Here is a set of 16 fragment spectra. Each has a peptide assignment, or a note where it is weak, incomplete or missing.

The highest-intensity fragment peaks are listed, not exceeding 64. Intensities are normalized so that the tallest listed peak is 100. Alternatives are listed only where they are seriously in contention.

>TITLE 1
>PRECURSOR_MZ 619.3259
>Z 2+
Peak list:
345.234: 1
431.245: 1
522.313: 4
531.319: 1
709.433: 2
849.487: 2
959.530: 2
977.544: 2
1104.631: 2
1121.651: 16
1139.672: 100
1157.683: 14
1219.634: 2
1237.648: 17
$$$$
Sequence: R(+6.02)QAS(+79.97)LSQSIR(+6.02) - 85%
Ions assigned: parent 1237.648, y9-H3PO4 977.544, y8-H3PO4 849.487, b9-H3PO4 959.530, y6 709.433, b4-H3PO4 431.245

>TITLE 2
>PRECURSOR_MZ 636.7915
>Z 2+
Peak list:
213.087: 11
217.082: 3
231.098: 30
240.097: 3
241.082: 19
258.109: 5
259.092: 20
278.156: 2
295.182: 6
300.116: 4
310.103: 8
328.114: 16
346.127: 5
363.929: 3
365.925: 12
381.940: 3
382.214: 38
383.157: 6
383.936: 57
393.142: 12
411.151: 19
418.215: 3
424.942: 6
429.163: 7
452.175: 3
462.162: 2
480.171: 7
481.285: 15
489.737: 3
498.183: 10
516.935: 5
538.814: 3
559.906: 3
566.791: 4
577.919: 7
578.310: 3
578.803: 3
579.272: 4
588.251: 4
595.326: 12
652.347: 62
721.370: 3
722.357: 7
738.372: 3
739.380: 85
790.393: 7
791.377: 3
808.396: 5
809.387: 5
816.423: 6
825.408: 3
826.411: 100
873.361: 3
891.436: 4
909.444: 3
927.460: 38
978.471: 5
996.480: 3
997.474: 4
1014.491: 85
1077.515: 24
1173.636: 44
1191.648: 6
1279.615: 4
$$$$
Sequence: EESTSSGNVSNR(+6.02) - 99%
Ions assigned: y8 826.411, y7 739.380, y10 1014.491, y6 652.347, y9 927.460, y3 382.214, a2 231.098, b2 259.092, b2-H2O 241.082, b3-H2O 328.114, y4 481.285, y5 595.326, b4-H2O 429.163, y7-NH3 722.357, y2 295.182, y8-NH3 809.387, y8-H2O 808.396, b3 346.127, y10-H2O 996.480, y9-H2O 909.444, b9-H2O 873.361, y7-H2O 721.370, int ES 217.082, y2-NH3 278.156

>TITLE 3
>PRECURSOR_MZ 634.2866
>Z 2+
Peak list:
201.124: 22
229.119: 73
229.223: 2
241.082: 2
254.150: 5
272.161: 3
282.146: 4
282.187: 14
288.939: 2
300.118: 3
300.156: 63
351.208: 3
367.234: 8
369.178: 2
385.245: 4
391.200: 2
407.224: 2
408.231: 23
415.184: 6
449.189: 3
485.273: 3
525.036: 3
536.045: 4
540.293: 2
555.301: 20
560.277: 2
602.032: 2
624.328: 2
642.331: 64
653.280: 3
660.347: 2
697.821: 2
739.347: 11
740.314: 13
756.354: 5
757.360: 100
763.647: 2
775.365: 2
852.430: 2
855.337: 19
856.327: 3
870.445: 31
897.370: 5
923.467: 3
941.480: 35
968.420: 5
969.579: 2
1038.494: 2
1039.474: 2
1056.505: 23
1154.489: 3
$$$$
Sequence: LDALDSFGS(+79.97)TR(+6.02) - 95%; alternatively LDALDSFGST(+79.97)R(+6.02) - 5%
Ions assigned (best match): y7-H3PO4 757.360, b2 229.119, y6-H3PO4 642.331, b3 300.156, y9-H3PO4 941.480, y8-H3PO4 870.445, y10-H3PO4 1056.505, y4-H3PO4 408.231, a2 201.124, y5-H3PO4 555.301, y7 855.337, y2 282.187, y6 740.314, int DALD 415.184, y8 968.420, b3-H2O 282.146, y3-H3PO4 351.208, y10 1154.489, a3 272.161, y3 449.189, y5 653.280, y9 1039.474

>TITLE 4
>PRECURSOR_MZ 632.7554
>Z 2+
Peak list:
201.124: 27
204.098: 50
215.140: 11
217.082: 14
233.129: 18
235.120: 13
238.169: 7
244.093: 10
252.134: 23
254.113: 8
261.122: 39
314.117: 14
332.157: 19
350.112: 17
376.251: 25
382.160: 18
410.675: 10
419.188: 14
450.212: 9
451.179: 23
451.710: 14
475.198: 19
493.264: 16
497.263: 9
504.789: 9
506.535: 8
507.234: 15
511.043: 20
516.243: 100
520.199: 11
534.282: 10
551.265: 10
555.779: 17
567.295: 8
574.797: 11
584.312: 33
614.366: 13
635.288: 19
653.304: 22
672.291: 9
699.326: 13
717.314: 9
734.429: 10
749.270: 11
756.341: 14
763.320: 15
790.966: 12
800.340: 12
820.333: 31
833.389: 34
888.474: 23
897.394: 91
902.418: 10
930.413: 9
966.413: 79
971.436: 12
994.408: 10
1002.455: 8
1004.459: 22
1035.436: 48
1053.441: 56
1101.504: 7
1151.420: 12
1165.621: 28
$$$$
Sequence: ISS(+79.97)PM(+15.99)HPSAGGQ - 95%
Ions assigned: y6 516.243, y9 897.394, y10-H3PO4 966.413, y11-H3PO4 1053.441, y2 204.098, y3 261.122, y9-CH4SO 833.389, b2 201.124, y7 653.304, y7-H2O 635.288, y4 332.157, b3-H2O 350.112, y5 419.188, int HP 235.120, y8 800.340, y11 1151.420, b6 749.270, y3-NH3 244.093

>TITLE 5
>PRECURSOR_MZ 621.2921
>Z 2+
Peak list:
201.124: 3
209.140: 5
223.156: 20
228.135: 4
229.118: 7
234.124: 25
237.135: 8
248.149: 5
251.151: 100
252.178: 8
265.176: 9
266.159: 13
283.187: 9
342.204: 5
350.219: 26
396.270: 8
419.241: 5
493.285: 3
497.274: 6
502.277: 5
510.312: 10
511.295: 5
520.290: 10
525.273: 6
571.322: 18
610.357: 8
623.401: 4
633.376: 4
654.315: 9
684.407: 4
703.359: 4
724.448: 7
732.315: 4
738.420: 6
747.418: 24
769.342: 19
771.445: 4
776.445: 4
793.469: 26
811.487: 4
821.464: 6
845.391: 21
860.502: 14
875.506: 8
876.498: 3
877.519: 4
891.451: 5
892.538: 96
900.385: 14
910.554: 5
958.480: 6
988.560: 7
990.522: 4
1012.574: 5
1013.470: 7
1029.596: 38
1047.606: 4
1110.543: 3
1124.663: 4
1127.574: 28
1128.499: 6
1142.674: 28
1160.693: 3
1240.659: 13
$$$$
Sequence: LDLMDEGTDAR(+6.02) - 90%
Ions assigned: y7 769.342, y8 900.385, y6 654.315, y2 252.178, b2 229.118, y9 1013.470, y5 525.273, y10 1128.499, b3 342.204, a2 201.124

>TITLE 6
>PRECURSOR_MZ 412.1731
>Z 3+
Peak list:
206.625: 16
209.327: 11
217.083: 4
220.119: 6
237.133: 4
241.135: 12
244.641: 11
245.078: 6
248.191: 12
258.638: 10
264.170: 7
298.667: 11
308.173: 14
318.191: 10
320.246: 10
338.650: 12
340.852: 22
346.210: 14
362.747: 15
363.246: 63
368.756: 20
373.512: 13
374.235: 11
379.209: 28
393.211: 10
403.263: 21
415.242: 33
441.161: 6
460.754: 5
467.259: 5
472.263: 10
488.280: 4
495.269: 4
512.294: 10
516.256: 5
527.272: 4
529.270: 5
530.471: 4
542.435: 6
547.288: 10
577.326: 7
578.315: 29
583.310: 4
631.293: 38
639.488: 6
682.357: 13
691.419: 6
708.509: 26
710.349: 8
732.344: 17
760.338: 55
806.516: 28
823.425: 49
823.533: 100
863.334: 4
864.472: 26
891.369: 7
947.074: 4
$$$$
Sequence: not identified

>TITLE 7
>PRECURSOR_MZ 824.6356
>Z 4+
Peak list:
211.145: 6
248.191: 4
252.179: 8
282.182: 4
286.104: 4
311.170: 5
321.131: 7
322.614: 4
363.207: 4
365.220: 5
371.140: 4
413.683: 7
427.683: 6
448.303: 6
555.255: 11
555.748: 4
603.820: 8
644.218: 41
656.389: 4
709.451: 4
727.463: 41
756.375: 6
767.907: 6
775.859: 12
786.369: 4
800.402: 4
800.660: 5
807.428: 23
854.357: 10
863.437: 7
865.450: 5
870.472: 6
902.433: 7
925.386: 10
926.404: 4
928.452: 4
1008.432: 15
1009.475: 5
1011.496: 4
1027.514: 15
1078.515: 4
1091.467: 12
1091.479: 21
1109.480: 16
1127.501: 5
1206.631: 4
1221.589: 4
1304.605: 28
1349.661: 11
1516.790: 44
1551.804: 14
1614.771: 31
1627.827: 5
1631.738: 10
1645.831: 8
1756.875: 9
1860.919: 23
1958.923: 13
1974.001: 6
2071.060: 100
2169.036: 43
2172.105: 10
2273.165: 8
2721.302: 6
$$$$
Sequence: HGGS(+79.97)PQPLATTPLS(+79.97)QEPVN(+0.98)PSPQLFM(+15.99)FLK - 50%; alternatively HGGS(+79.97)PQPLATTPLS(+79.97)QEPVNPSPQ(+0.98)LFM(+15.99)FLK - 25%
Ions assigned (best match): y18-H3PO4 2071.060, y13-H2O 1516.790, y18 2169.036, b6 644.218, y16-H3PO4 1860.919, b11-H2O 1109.480, b10-H2O 1008.432, y16 1958.923, b8 854.357, y19-H3PO4 2172.105, b9 925.386, y10-NH3(2+) 603.820, y20-H3PO4 2273.165, y14-H2O 1645.831, b4-H3PO4 321.131, y17-H3PO4 1974.001, int PL 211.145, b8-H3PO4 756.375, y13(2+) 767.907, b8(2+) 427.683, b11 1127.501, y21(2+) 1221.589, b6(2+) 322.614, y10-NH3 1206.631, b7(2+) 371.140, b10-H3PO4 928.452, int PLA 282.182

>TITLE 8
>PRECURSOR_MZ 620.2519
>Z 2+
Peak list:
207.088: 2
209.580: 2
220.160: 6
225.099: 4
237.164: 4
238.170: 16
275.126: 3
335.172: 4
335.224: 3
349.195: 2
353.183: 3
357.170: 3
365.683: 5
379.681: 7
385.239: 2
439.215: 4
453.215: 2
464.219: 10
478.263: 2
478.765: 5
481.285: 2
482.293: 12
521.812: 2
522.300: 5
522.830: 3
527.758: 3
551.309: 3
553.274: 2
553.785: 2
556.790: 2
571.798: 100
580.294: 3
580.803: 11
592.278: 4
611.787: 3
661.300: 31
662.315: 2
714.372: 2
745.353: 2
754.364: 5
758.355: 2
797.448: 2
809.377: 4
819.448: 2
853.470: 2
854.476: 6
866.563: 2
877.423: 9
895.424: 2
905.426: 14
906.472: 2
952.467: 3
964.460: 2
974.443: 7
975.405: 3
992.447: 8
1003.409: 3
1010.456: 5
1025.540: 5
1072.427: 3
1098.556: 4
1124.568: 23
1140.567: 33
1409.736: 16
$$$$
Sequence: not identified

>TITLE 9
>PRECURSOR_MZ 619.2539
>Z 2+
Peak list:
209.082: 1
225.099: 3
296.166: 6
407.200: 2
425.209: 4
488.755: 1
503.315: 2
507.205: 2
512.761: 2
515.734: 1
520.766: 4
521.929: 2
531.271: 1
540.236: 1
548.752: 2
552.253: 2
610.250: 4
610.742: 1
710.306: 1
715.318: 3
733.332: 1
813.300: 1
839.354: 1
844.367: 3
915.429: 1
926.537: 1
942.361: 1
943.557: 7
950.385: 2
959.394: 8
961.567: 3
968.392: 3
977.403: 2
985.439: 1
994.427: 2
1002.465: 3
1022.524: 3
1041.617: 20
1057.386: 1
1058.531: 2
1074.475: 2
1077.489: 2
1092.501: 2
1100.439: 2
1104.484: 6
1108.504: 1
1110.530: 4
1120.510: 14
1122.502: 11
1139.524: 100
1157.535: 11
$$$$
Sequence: HSGSR(+6.02)S(+79.97)DEDR(+6.02) - 80%; alternatively HSGS(+79.97)R(+6.02)SDEDR(+6.02) - 15%
Ions assigned (best match): b9-H3PO4 959.394, y2 296.166, parent-H2O(2+) 610.250, y3 425.209, y9-H3PO4 1002.465, b7-H3PO4 715.318, b8-H3PO4 844.367, b2 225.099, y9 1100.439, y3-H2O 407.200, y8(2+) 507.205, y4 540.236, parent-NH3(2+) 610.742, y8-H3PO4 915.429, b7 813.300, b5 531.271

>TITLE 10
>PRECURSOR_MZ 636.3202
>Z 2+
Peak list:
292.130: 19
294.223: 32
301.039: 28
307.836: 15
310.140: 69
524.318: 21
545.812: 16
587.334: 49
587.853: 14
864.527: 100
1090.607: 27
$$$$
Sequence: T(+79.97)PENLITEIR(+6.02) - 70%
Ions assigned: y7 864.527, b3-H3PO4 310.140, parent-H3PO4(2+) 587.334, y2 294.223, y9 1090.607, y4 524.318, y9(2+) 545.812

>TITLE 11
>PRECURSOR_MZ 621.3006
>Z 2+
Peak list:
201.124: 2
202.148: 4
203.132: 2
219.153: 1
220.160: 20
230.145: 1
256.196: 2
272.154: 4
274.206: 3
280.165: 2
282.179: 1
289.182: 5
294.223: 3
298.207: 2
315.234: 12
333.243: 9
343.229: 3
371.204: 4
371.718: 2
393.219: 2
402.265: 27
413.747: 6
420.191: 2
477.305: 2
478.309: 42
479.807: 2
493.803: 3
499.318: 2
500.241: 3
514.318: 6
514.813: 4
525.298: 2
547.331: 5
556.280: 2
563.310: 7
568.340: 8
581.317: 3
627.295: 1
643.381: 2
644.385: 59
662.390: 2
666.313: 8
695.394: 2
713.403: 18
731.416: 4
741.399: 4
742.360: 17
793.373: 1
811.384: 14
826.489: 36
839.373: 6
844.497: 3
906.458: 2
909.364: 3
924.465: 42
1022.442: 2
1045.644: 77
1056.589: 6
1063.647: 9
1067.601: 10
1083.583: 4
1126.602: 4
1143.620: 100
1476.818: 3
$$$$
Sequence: SK(+4.03)LS(+79.97)PS(+79.97)PSLR(+6.02) - 99%
Ions assigned: y6-H3PO4 644.385, y4 478.309, y8-H3PO4 924.465, b4-H3PO4 402.265, b2 220.160, y6 742.360, y7-H3PO4 811.384, b3-H2O 315.234, b3 333.243, b6-H3PO4 666.313, y9-H3PO4 1056.589, y5-H3PO4 547.331, b2-H2O 202.148, b4 500.241, y2 294.223, y7 909.364, y8 1022.442, int SL 201.124, b2-NH3 203.132, b5-H3PO4 499.318, y5-H2O 627.295

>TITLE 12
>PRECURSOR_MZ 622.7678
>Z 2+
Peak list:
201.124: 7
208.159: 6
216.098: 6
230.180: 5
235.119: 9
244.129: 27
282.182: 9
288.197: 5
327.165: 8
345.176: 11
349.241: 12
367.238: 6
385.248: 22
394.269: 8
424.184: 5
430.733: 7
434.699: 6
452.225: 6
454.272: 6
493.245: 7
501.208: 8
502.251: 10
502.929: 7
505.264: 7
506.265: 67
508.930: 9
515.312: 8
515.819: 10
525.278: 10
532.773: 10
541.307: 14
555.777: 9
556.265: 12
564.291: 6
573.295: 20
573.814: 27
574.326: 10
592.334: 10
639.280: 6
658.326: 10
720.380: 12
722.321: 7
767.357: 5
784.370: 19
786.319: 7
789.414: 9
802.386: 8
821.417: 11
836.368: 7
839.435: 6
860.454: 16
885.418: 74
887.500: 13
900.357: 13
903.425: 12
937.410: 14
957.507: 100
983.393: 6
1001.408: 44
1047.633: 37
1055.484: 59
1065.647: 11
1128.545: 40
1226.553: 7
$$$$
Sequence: SGVTNM(+15.99)SS(+79.97)PHK(+4.03) - 90%; alternatively SGVTNM(+15.99)S(+79.97)SPHK(+4.03) - 5%
Ions assigned (best match): y8 1001.408, b3 244.129, y3 385.248, y5-H3PO4 541.307, y8-CH4SO 937.410, y7 900.357, y8-H3PO4 903.425, b4 345.176, y7-H3PO4 802.386, y8(2+) 501.208, b4-H2O 327.165, y6 786.319, y6-CH4SO 722.321, y3-H2O 367.238, y5 639.280, y8-H2O 983.393, y4-H3PO4 454.272, y8-H3PO4(2+) 452.225, y2 288.197

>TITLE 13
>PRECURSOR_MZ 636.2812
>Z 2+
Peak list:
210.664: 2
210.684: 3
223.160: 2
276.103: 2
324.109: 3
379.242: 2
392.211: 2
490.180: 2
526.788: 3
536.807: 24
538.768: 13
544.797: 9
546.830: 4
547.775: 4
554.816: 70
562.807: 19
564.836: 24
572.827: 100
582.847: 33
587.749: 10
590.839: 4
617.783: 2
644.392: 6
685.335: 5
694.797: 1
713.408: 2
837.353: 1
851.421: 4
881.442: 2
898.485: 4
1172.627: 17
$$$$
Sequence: M(+15.99)QGQS(+79.97)PPAPTR(+6.02) - 80%
Ions assigned: y6 644.392, y9-H3PO4 898.485, y3 379.242, b2 276.103, y7-H3PO4 713.408

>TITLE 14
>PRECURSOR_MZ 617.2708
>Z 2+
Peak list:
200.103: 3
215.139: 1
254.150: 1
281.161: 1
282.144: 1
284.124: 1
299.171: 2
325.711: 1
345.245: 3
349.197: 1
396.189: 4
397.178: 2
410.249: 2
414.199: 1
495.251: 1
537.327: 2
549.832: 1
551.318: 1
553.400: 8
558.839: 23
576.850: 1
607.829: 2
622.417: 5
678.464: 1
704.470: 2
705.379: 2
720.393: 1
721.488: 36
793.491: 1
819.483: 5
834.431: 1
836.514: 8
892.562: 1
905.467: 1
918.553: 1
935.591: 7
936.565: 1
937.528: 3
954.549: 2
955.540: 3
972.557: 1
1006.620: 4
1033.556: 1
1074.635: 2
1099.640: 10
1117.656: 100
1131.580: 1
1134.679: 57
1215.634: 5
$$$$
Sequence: ETAESFGS(+79.97)PPK(+4.03) - 55%; alternatively ETAES(+79.97)FGSPPK(+4.03) - 25%
Ions assigned (best match): y3 345.245, y7-H3PO4 705.379, y8-H3PO4 834.431, y9-H3PO4 905.467, b3-H2O 284.124

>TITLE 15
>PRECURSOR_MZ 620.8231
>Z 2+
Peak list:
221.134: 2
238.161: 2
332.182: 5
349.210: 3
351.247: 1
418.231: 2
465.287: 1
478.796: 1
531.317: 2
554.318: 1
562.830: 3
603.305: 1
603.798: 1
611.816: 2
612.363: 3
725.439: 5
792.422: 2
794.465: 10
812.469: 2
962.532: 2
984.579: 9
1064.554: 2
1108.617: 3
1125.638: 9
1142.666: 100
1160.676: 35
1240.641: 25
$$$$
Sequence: WR(+6.02)S(+79.97)IFNLGR(+6.02) - 99%
Ions assigned: parent 1240.641, y7-H3PO4 794.465, b2-NH3 332.182, y6 725.439, b2 349.210, y5 612.363, b6-H3PO4 792.422, b3-H3PO4 418.231, b8-H3PO4 962.532, parent-H2O(2+) 611.816, y2 238.161, b4-H3PO4 531.317, y2-NH3 221.134, y8-H3PO4(2+) 478.796, y4 465.287, y3 351.247

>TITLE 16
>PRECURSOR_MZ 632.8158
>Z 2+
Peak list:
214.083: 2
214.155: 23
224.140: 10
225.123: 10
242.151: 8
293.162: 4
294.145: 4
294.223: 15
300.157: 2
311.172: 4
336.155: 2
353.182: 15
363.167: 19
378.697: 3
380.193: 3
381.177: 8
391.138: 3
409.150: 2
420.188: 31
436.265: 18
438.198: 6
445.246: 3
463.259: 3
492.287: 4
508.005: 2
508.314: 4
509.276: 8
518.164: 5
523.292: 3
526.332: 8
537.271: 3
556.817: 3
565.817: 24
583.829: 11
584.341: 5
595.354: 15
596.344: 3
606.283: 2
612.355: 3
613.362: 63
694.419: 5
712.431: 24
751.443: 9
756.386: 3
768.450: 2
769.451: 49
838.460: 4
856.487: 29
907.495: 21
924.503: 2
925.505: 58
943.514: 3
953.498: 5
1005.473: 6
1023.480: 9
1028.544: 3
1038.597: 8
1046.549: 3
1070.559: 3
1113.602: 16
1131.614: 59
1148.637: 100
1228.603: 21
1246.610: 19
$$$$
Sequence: QIS(+79.97)EK(+4.03)TT(+79.97)K(+4.03)R(+6.02) - 30%; alternatively QIS(+79.97)EK(+4.03)T(+79.97)TK(+4.03)R(+6.02) - 25%
Ions assigned (best match): y7-H3PO4 925.505, y6 856.487, a2 214.155, parent-H3PO4(2+) 583.829, b2-NH3 225.123, b2-H2O 224.140, y7 1023.480, y8-H3PO4 1038.597, b2 242.151, y7-H2O 1005.473, y6-H2O 838.460, b3-H3PO4 311.172, b3-H2O 391.138, y7-H3PO4(2+) 463.259, b3 409.150

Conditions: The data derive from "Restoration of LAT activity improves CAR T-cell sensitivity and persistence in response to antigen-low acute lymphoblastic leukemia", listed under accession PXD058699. The material is from Homo sapiens. Digestion enzyme: trypsin. MS used: Q Exactive HF-X. Note that fragments of known charge are reported as if singly charged.